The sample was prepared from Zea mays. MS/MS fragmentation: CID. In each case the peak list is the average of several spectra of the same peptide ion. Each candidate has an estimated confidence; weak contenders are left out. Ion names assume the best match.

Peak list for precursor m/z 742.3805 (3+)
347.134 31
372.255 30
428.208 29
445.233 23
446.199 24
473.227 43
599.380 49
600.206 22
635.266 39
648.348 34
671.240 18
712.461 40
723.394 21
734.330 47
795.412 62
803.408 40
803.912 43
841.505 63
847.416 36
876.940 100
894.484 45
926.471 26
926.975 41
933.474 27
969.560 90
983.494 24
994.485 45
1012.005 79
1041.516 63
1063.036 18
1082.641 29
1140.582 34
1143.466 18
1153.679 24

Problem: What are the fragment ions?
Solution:
  372.255 y3
  599.380 y5
  712.461 y6
  841.505 y7
  969.560 y8
  1082.641 y9
  1153.679 y10
  723.394 y12++
  803.408 y13++
  876.940 y14++
  926.471 y15++
  983.494 y16++
  1012.005 y17++
  473.227 b5
  1143.466 b10
  445.233 a5
  600.206 FC(+57.02)YE internal
  803.912 y13++ isotope
  926.975 y15++ isotope

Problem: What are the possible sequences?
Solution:
1) TTGNVFC(+57.02)YEAIQELNIKPK, 99%

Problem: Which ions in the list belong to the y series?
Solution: y3, y5, y6, y7, y8, y9, y10, y12, y13, y14, y15, y16 and y17.

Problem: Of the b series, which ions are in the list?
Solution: b5 and b10.

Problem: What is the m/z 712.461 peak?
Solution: m/z 712.461 is y6: the last 6 residues (LNIKPK), charge 1+.

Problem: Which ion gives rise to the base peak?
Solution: The m/z 876.940 peak is y14++, meaning the last 14 residues (FCYEAIQELNIKPK), charge 2+.